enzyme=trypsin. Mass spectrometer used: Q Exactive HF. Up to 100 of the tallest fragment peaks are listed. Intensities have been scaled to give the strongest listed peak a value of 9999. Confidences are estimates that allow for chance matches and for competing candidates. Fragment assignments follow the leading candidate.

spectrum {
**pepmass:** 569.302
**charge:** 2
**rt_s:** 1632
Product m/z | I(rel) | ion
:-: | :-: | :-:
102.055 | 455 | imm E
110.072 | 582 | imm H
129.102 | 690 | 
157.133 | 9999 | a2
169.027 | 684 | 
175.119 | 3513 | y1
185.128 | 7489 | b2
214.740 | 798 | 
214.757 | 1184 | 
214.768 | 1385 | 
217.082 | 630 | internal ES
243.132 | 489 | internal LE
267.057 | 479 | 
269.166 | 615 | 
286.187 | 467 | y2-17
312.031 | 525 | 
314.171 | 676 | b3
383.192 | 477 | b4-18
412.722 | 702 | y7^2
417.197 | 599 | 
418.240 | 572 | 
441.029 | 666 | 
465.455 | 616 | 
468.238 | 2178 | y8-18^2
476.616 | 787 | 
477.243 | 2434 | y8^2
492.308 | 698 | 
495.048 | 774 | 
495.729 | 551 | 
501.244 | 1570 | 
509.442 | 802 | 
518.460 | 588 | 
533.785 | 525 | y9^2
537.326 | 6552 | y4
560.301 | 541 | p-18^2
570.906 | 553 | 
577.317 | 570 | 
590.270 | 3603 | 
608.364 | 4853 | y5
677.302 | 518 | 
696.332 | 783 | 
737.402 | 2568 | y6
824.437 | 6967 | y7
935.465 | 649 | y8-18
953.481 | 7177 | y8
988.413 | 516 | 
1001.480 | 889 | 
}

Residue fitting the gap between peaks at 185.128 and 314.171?
The match is glutamate (E): gap 129.043, residue mass 129.043.

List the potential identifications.
ALESEAPHKR 99%

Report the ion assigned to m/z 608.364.
The signal at m/z 608.364 is annotated y5: the last 5 residues (APHKR), charge 1+.

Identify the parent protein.
CDKN2A-interacting protein (Cdkn2aip, Q8BI72), residues 223 to 232.

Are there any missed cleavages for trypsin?
The number of missed sites is 1: after K9.

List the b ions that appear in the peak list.
b2 and b3.